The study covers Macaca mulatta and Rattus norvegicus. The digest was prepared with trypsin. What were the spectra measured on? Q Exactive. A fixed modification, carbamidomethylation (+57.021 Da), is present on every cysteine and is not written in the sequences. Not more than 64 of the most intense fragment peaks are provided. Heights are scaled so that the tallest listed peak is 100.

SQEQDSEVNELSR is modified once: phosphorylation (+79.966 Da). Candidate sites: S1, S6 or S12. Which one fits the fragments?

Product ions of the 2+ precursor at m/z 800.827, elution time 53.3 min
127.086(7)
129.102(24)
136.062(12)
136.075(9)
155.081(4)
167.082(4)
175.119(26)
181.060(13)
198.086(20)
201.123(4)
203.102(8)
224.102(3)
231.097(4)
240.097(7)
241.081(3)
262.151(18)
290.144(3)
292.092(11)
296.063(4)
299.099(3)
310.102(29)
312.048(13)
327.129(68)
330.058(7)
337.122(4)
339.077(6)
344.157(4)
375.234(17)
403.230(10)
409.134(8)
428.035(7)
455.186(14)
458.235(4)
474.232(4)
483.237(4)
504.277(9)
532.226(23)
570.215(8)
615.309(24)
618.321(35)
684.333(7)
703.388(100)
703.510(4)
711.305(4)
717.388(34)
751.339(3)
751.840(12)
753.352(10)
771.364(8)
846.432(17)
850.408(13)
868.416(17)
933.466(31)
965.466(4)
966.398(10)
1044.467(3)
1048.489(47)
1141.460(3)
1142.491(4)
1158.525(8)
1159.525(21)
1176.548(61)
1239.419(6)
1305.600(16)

The signal assigned to y8+ at 933.466, y9+ at 1048.489 and y10+ at 1176.548 is compatible with S1 and not with S6. y5+ at 618.321, y9+ at 1048.489 and y10+ at 1176.548 will fit S1 but will not fit S12. Modified at S1: S[Phospho]QEQDSEVNELSR.

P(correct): 0.99
Assigned peaks: 175.119 y1+; 198.086 b2-H3PO4+; 201.123 int(LS); 262.151 y2+; 296.063 b2+; 327.129 b3-H3PO4+; 375.234 y3+; 455.186 b4-H3PO4+; 458.235 y8-H2O++; 504.277 y4+; 570.215 b5-H3PO4+; 618.321 y5+; 717.388 y6+; 751.840 parent-H3PO4++; 846.432 y7+; 933.466 y8+; 1048.489 y9+; 1159.525 y10-NH3+; 1176.548 y10+; 1305.600 y11+